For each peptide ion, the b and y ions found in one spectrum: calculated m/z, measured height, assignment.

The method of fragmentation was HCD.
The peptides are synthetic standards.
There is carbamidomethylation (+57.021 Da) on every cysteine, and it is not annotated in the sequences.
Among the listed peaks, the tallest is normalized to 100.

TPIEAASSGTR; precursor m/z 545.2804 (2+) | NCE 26
778.369   100 (y(8))
494.757   94 (y(10)++)
649.326   80 (y(7))
891.453   56 (y(9))
578.289   44 (y(6))
441.234   30 (b(4))
507.252   29 (y(5))
199.108   26 (b(2))
312.192   26 (b(3))
512.271   15 (b(5))
446.230   13 (y(9)++)
420.220   8 (y(4))
583.309   8 (b(6))
333.188   4 (y(3))
988.506   4 (y(10))
175.119   3 (y(1))
670.341   2 (b(7))

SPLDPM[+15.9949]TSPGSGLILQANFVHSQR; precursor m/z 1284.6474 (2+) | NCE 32
1723.924   100 (y(16))
1078.549   85 (y(20)++)
527.268   69 (y(4))
1199.628   63 (y(10))
413.203   45 (b(4))
958.485   45 (y(8))
1086.544   45 (y(9))
390.210   39 (y(3))
862.466   33 (y(16)++)
887.448   31 (y(7))
1312.712   31 (y(11))
1482.818   28 (y(13))
626.337   24 (y(5))
845.371   24 (b(8))
1810.956   23 (y(17))
175.119   20 (y(1))
773.405   19 (y(6))
185.092   13 (b(2))
657.291   12 (b(6))
1912.004   12 (y(18))
758.339   11 (b(7))
1569.850   11 (y(14))
1626.871   11 (y(15))
303.178   9 (y(2))
1136.063   9 (y(21)++)
905.982   8 (y(17)++)
1425.796   8 (y(12))
298.176   7 (b(3))
510.256   7 (b(5))
956.505   7 (y(18)++)
1241.131   5 (y(23)++)
1369.667   5 (b(14))
1256.583   4 (b(13))

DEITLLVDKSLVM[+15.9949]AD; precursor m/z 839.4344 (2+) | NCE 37
245.077   100 (b(2))
459.209   34 (b(4))
358.161   27 (b(3))
352.117   21 (y(3))
572.293   13 (b(5))
685.377   9 (b(6))
205.082   7 (y(2))
894.424   7 (y(8))
1114.599   6 (b(10))
134.045   5 (y(1))
451.186   5 (y(4))
993.492   5 (y(9))
779.397   3 (y(7))
784.445   3 (b(7))
1106.576   3 (y(10))
1227.683   2 (b(11))

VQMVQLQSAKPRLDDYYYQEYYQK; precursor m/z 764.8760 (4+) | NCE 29
228.134   100 (b(2))
359.175   56 (b(3))
943.790   56 (y(22)+++)
1115.526   29 (y(17)++)
1179.556   27 (y(18)++)
601.298   24 (y(4))
1236.098   24 (y(19)++)
730.341   23 (y(5))
1021.463   23 (y(7))
858.399   21 (y(6))
900.110   21 (y(21)+++)
438.235   19 (y(3))
972.444   19 (y(14)++)
867.087   13 (y(20)+++)
147.113   11 (y(1))
275.171   11 (y(2))
936.985   11 (b(16)++)
1018.517   11 (b(17)++)
986.476   10 (y(23)+++)
1036.492   10 (y(15)++)
1072.010   10 (y(16)++)
824.401   8 (y(19)+++)
1300.127   8 (y(20)++)
1347.589   8 (y(9))
699.386   6 (b(6))
855.454   6 (b(15)++)
458.243   5 (b(4))
511.235   5 (y(7)++)
1184.526   5 (y(8))
1228.599   5 (b(20)++)
586.302   3 (b(5))
1100.049   3 (b(18)++)
1164.078   3 (b(19)++)
1462.616   3 (y(10))

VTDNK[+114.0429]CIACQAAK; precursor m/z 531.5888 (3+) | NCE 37
648.313   100 (y(6))
921.428   51 (y(8))
577.276   47 (y(5))
761.397   39 (y(7))
289.187   23 (y(3))
201.123   19 (b(2))
218.150   18 (y(2))
147.113   17 (y(1))
417.246   15 (y(4))
582.287   8 (y(9)++)
430.193   6 (b(4))
672.331   6 (b(5))
832.362   6 (b(6))
1163.566   4 (y(9))
639.308   3 (y(10)++)
316.150   2 (b(3))
336.669   2 (b(5)++)
747.345   2 (y(12)++)
324.660   1 (y(6)++)
688.308   1 (b(11)++)
696.822   1 (y(11)++)

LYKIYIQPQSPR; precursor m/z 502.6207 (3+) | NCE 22
584.315   100 (y(5))
292.661   37 (y(5)++)
461.773   22 (b(7)++)
794.481   15 (b(6))
615.354   14 (y(10)++)
681.397   9 (b(5))
696.885   9 (y(11)++)
922.540   8 (b(7))
277.155   7 (b(2))
359.204   7 (y(3))
397.744   4 (b(6)++)
487.262   4 (y(4))
518.334   4 (b(4))
712.374   4 (y(6))
272.172   2 (y(2))
356.690   2 (y(6)++)

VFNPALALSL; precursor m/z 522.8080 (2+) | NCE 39
219.134   100 (y(2))
132.102   80 (y(1))
247.144   22 (b(2))
529.277   22 (b(5))
361.187   18 (b(3))
642.361   11 (b(6))
713.398   10 (b(7))
458.240   7 (b(4))

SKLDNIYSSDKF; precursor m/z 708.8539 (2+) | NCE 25
216.134   100 (b(2))
1201.573   79 (y(10))
746.336   66 (y(6))
294.181   47 (y(2))
583.272   46 (y(5))
671.372   46 (b(6))
1123.527   46 (b(10))
1088.490   45 (y(9))
444.245   41 (b(4))
834.436   32 (b(7))
626.314   30 (b(11)++)
329.218   28 (b(3))
973.463   25 (y(8))
665.338   21 (y(11)++)
496.240   17 (y(4))
166.086   16 (y(1))
558.288   13 (b(5))
921.468   13 (b(8))
859.420   12 (y(7))
409.208   11 (y(3))
1008.500   9 (b(9))
1251.622   6 (b(11))
601.290   4 (y(10)++)

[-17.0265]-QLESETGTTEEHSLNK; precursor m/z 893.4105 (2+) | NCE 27
1115.533   100 (y(10))
1216.580   90 (y(11))
716.831   56 (y(13)++)
957.464   48 (y(8))
461.272   44 (y(4))
608.794   40 (y(11)++)
261.156   38 (y(2))
354.166   38 (b(3))
671.288   33 (b(6))
598.331   32 (y(5))
1058.511   32 (y(9))
441.198   30 (b(4))
856.416   29 (y(7))
727.373   28 (y(6))
225.123   20 (b(2))
673.315   20 (y(12)++)
781.352   20 (y(14)++)
147.113   16 (y(1))
570.241   15 (b(5))
374.240   14 (y(3))
1325.549   14 (b(12))
1345.623   12 (y(12))
558.270   11 (y(10)++)
829.357   11 (b(8))
1432.655   10 (y(13))
1525.665   10 (b(14))
1639.708   10 (b(15))
1412.581   9 (b(13))
728.310   4 (b(7))
763.336   4 (b(14)++)
529.759   3 (y(9)++)

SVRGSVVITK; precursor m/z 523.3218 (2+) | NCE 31
685.399   100 (b(7))
798.483   91 (b(8))
248.160   74 (y(2))
147.113   35 (y(1))
899.531   34 (b(9))
586.331   22 (b(6))
361.245   15 (y(3))
450.269   11 (b(9)++)
343.203   8 (b(7)++)
703.435   4 (y(7))
187.108   2 (b(2))
399.745   2 (b(8)++)
460.313   2 (y(4))

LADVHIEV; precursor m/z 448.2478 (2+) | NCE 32
536.283   100 (b(5))
497.272   54 (y(4))
782.404   53 (y(7))
185.128   45 (b(2))
711.367   42 (y(6))
596.340   29 (y(5))
118.086   18 (y(1))
300.155   12 (b(3))
649.367   8 (b(6))
360.213   6 (y(3))
778.409   5 (b(7))
268.645   3 (b(5)++)
247.129   2 (y(2))
325.187   2 (b(6)++)
399.224   1 (b(4))

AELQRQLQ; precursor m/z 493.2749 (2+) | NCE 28
785.463   100 (y(6))
201.087   75 (b(2))
672.379   71 (y(5))
147.076   57 (y(1))
839.473   56 (b(7))
726.389   43 (b(6))
544.320   34 (y(4))
393.235   26 (y(6)++)
260.160   17 (y(2))
363.698   10 (b(6)++)
598.331   10 (b(5))
314.171   9 (b(3))
420.240   6 (b(7)++)
914.505   5 (y(7))